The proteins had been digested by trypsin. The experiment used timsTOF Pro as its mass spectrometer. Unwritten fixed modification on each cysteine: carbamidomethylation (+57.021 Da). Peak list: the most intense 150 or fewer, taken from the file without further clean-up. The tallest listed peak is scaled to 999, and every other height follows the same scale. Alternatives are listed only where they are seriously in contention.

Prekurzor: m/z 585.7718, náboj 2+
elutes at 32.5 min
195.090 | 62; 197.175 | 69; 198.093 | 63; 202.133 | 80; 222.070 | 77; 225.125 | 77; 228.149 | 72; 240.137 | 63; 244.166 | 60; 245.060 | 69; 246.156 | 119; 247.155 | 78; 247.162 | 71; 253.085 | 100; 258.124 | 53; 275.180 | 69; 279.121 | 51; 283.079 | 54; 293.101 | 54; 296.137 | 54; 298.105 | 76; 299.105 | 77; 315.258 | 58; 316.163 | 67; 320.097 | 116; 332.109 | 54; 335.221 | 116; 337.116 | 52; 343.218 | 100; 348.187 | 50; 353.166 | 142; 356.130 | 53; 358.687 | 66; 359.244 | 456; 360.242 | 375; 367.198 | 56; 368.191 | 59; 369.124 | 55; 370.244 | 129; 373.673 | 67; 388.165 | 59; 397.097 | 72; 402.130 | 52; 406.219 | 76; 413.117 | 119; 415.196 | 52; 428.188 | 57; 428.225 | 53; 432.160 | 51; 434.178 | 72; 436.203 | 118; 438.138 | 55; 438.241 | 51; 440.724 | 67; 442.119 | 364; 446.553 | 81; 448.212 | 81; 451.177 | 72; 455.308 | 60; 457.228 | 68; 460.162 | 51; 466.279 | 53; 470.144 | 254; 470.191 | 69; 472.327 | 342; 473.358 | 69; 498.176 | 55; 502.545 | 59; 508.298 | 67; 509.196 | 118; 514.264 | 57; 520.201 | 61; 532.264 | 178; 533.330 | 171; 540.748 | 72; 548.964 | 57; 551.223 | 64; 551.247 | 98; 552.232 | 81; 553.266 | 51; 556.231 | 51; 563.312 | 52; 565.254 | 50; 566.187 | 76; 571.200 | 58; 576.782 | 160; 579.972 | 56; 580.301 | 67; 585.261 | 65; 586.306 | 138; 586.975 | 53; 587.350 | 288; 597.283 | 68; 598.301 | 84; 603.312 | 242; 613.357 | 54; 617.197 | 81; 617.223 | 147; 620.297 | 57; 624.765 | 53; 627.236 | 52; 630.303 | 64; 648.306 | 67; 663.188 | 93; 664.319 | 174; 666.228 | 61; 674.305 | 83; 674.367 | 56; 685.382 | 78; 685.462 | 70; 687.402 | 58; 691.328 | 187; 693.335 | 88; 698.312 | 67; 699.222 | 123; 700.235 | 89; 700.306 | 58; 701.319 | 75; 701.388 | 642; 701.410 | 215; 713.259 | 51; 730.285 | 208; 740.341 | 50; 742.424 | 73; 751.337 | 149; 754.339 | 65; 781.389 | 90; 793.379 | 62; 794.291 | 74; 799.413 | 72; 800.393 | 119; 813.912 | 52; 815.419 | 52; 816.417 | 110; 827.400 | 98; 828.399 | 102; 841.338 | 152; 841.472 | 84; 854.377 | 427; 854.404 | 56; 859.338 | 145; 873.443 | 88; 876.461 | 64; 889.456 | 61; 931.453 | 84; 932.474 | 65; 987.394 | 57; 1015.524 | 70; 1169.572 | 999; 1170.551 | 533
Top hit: (pyro)-QEGGDNDLLAR
Match confidence: near certain, 99%
PTMs: cyclisation to pyroglutamate on the N-terminus
Molecular formula: C47H75N15O20
Theoretical neutral mass: 1169.5313 Da
Precursor mass error: -1.9 ppm
Matched intensity: 16%
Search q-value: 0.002
Peak assignments:
701.39 → y6
359.24 → y3
472.33 → y4
470.14 → b5
699.22 → b7
246.16 → y2
816.42 → y7
873.44 → y8
298.11 → b3
566.19 → b6-18
794.29 → b8-18
457.23 → y9-17^2
428.23 → y8-18^2
337.12 → b4-18